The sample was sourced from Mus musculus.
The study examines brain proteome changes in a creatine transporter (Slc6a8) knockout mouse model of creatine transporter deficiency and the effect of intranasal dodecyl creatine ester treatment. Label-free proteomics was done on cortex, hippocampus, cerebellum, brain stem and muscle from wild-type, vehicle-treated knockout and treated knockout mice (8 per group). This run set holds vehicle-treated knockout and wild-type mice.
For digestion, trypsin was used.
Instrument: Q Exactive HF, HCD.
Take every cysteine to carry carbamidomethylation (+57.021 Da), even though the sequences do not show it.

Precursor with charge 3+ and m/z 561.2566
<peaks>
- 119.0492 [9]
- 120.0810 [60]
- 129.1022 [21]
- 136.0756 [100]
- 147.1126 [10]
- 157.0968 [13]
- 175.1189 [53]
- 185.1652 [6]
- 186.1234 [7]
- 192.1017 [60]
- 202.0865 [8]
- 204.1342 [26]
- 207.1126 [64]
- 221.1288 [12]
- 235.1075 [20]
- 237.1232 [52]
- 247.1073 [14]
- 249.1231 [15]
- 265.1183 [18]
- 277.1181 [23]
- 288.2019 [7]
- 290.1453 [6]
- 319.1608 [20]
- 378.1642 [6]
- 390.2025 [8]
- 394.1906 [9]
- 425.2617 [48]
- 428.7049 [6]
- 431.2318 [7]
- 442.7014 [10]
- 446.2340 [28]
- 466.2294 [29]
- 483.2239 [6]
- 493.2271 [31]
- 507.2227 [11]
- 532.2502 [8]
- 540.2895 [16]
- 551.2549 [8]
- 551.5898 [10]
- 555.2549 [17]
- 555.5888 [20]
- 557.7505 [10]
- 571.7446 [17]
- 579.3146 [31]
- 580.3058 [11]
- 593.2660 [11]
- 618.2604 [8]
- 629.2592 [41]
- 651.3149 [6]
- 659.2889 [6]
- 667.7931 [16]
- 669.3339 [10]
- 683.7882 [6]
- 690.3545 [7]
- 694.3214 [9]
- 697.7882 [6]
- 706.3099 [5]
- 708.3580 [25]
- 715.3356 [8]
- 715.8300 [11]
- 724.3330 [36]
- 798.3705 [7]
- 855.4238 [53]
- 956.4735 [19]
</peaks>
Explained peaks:
- 120.0810: imm F
- 175.1189: y1
- 207.1126: a2
- 235.1075: b2
- 288.2019: y2
- 425.2617: y3
- 483.2239: y11^3
- 532.2502: y12^3
- 540.2895: y4
- 555.2549: prec-H2O^3
- 555.5888: prec-NH3^3
- 618.2604: y9^2
- 651.3149: y5-H2O
- 667.7931: y10^2
- 669.3339: y5
- 697.7882: b11^2
- 715.3356: y11-H2O^2
- 724.3330: y11^2
Candidate: SFLVWVNEEDHLR with a calcium ion in place of two protons (+37.947 Da); the site is not settled (confidence 90%)
Protein match: Creatine kinase M-type (Ckm, P07310); Residues: 224-236; Protein's organism: Mus musculus; Observed mass: 1680.748 Da